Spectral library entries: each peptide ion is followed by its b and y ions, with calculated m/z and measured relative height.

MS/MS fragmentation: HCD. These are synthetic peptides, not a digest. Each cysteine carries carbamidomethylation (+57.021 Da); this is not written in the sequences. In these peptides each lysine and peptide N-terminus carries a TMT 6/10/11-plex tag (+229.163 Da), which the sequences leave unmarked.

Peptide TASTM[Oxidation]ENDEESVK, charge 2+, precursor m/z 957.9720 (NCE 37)
331.218 470 b1
376.276 999 y1
402.255 490 b2
475.344 260 y2
489.287 330 b3
562.376 450 y3
590.335 260 b4
691.419 260 y4
737.370 30 b5
820.461 440 y5
866.413 40 b6
935.488 130 y6
1049.531 180 y7
1095.483 90 b8
1178.574 140 y8
1224.525 30 b9
1353.568 30 b10
1513.689 30 y11

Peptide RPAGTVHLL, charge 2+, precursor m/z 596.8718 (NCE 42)
132.102 20 y1
245.186 100 y2
306.195 20 b4^2
356.719 320 b5^2
382.245 160 y3
386.271 330 b1
406.253 390 b6^2
474.782 999 b7^2
531.325 80 b8^2
554.361 20 b3
611.383 50 b4
712.430 370 b5
807.472 20 y8
811.499 909 b6
948.558 100 b7

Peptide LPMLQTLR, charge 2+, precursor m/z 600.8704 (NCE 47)
175.119 869 y1
288.203 170 y2
343.254 999 b1
389.251 110 y3
440.307 130 b2
517.309 70 y4
571.348 649 b3
630.393 120 y5
684.432 270 b4
761.434 80 y6
812.490 110 b5
858.487 519 y7
913.538 20 b6

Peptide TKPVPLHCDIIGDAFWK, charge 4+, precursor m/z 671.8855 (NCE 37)
344.742 30 b2^2
376.276 230 y1
411.269 70 b7^3
442.802 170 b4^2
464.613 60 b8^3
491.328 30 b5^2
502.955 999 b9^3
540.650 140 b10^3
547.871 350 b6^2
562.355 280 y2
578.344 30 b11^3
597.352 10 b12^3
616.400 110 b7^2
635.694 110 b13^3
659.373 10 b14^3
688.476 10 b2
696.415 10 b8^2
709.423 100 y3
753.929 130 b9^2
780.461 70 y4
810.471 40 b10^2
867.013 10 b11^2
884.597 30 b4
895.488 30 y5
952.509 120 y6
953.037 40 b13^2
988.556 10 b14^2
1065.593 40 y7
1094.734 20 b6

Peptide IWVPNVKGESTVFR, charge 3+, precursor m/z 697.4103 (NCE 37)
175.119 230 y1
322.187 30 y2
343.254 380 b1
421.256 10 y3
522.303 10 y4
529.334 380 b2
576.832 70 y8^2
609.336 110 y5
626.367 50 y9^2
628.402 420 b3
648.416 120 b7^2
676.926 30 b8^2
683.388 50 y10^2
725.455 10 b4
731.914 999 y11^2
738.378 20 y6
741.448 100 b9^2
781.449 220 y12^2
784.964 70 b10^2
795.400 130 y7
835.488 170 b11^2
839.498 50 b5
874.488 390 y13^2
885.022 120 b12^2
938.566 30 b6
958.556 100 b13^2
1152.657 50 y8
1251.726 10 y9
1365.769 20 y10
1462.822 250 y11
1561.890 20 y12

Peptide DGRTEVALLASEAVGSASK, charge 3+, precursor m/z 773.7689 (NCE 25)
376.276 182 y1
463.308 272 y2
534.345 182 y3
621.377 182 y4
628.364 182 b10^2
671.880 91 b11^2
678.398 726 y5
736.401 272 b12^2
771.920 636 b13^2
777.467 272 y6
821.454 999 b14^2
848.504 91 y7
849.965 363 b15^2
893.481 272 b16^2
928.999 272 b17^2
972.515 182 b18^2

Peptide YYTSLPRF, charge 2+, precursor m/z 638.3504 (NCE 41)
166.086 100 y1
322.187 50 y2
393.234 460 b1
419.240 290 y3
532.324 50 y4
555.811 50 b7^2
556.297 390 b2
619.356 80 y5
657.345 599 b3
720.404 150 y6
744.377 999 b4
857.461 280 b5
883.467 290 y7
954.513 70 b6